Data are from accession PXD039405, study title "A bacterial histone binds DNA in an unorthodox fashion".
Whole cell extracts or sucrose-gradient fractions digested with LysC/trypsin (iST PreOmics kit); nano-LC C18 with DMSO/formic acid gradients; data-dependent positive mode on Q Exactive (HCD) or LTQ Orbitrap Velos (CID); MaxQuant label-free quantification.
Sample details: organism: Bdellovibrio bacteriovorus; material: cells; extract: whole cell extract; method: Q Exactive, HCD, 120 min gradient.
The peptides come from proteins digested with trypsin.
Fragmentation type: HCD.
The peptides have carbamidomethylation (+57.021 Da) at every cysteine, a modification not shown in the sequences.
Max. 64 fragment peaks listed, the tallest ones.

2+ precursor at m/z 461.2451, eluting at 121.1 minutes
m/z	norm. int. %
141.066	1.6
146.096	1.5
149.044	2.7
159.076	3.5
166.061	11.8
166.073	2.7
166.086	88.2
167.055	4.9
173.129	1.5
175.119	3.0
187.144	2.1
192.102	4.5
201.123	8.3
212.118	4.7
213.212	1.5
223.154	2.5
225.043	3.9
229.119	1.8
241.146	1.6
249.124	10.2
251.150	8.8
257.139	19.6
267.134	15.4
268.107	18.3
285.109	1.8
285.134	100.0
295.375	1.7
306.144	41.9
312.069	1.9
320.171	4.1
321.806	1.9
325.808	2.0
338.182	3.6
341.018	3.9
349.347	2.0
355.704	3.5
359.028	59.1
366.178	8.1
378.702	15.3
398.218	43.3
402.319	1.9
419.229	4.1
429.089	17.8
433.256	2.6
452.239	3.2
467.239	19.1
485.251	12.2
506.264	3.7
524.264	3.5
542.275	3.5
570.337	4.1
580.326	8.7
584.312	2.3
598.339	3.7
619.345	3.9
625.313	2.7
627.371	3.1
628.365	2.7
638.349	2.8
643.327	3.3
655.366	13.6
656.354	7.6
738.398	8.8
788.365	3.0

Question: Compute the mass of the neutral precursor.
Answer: 920.476 Da, the result of (m/z minus 1.00728) times 2.

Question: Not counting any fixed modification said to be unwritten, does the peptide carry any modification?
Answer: Modifications to report: none.

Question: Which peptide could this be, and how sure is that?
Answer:
* FHLSIGTF, confident

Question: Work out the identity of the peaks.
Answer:
  285.134 b2+
  166.086 y1+
  398.218 b3+
  306.144 y3-H2O+
  257.139 a2+
  467.239 b4-H2O+
  267.134 y2+
  378.702 b7++
  485.251 b4+
  249.124 y2-H2O+
  738.398 b7-H2O+
  251.150 int(HL)
  580.326 b5-H2O+
  201.123 int(LS)
  419.229 y4-H2O+
  570.337 a5+
  320.171 int(HLS-H2O)
  619.345 y6-H2O+
  598.339 b5+
  506.264 y5-H2O+
  338.182 int(HLS)
  159.076 int(GT)
  452.239 p-H2O++
  223.154 int(HL-CO)
  141.066 int(GT-H2O)
  173.129 int(LS-CO)

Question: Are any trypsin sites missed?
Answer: No, none.

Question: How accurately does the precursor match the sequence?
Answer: theoretical_mz=461.2451; error=0.0 ppm.